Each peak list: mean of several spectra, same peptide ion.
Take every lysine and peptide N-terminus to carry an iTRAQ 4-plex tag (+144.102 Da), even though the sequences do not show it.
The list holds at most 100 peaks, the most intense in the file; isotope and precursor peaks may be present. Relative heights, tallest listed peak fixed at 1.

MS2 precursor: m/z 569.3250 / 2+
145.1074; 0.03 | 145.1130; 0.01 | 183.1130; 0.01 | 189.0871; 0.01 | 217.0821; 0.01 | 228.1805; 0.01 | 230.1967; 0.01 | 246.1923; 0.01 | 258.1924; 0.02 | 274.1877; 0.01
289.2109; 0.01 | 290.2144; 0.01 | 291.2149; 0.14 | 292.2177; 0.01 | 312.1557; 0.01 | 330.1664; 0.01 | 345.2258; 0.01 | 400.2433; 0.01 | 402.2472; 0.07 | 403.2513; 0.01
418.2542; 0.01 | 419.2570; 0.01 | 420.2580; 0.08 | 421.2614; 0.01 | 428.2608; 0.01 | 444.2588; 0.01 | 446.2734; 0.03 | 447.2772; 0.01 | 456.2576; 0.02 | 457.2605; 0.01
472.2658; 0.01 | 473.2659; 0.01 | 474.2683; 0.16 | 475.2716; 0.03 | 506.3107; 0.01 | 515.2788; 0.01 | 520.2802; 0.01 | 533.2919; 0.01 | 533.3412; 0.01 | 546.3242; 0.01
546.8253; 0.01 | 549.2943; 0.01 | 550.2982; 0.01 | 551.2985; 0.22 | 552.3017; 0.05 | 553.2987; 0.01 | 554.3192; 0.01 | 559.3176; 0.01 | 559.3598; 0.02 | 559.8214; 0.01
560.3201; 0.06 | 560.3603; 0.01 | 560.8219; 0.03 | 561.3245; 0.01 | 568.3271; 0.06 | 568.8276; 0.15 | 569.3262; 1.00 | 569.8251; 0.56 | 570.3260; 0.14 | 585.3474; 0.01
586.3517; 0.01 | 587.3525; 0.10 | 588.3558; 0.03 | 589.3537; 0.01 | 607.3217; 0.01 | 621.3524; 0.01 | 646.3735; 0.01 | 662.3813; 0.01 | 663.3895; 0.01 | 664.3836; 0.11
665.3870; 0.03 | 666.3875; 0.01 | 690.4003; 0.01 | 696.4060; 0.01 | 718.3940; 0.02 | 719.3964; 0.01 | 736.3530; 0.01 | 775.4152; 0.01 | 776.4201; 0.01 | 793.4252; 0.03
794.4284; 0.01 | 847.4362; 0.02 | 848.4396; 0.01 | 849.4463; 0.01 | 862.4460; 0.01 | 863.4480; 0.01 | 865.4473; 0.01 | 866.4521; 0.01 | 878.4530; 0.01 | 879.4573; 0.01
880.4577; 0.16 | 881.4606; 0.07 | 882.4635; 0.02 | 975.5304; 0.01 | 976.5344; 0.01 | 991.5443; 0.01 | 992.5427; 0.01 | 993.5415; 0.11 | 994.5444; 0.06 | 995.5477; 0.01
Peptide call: LSEIMEK, very strong, 99%
PTMs: only the fixed ones | Elemental formula: C44[13C]6H88N10[15N]2O15S
Assignments: 291.2149 y1, 420.2580 y2, 551.2985 y3, 664.3836 y4, 793.4252 y5, 880.4577 y6, 258.1924 b1, 345.2258 b2, 474.2683 b3, 587.3525 b4, 718.3940 b5, 847.4362 b6, 274.1877 y1-17, 402.2472 y2-18, 533.2919 y3-18, 646.3735 y4-18, 775.4152 y5-18, 862.4460 y6-18, 456.2576 b3-18, 230.1967 a1, 446.2734 a3, 559.3598 a4, 690.4003 a5, 560.3201 p-18(2+), 569.3262 p(2+), 189.0871 SE-28 internal, 217.0821 SE internal, 312.1557 SEI-18 internal, 330.1664 SEI internal, 145.1074 intact tag, 292.2177 y1 M+1, 403.2513 y2-18 M+1, 421.2614 y2 M+1, 447.2772 a3 M+1, 457.2605 b3-18 M+1, 475.2716 b3 M+1, 552.3017 y3 M+1, 553.2987 y3 M+2, 560.3603 a4 M+1, 560.8219 p-18(2+) M+1, 561.3245 p-18(2+) M+2, 569.8251 p(2+) M+1, 570.3260 p(2+) M+2, 588.3558 b4 M+1, 589.3537 b4 M+2, 665.3870 y4 M+1, 666.3875 y4 M+2, 719.3964 b5 M+1, 776.4201 y5-18 M+1, 794.4284 y5 M+1, 848.4396 b6 M+1, 849.4463 b6 M+2, 863.4480 y6-18 M+1, 881.4606 y6 M+1, 882.4635 y6 M+2

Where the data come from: The origin of the sample is Plasmodium falciparum. Ion dissociation was performed by HCD.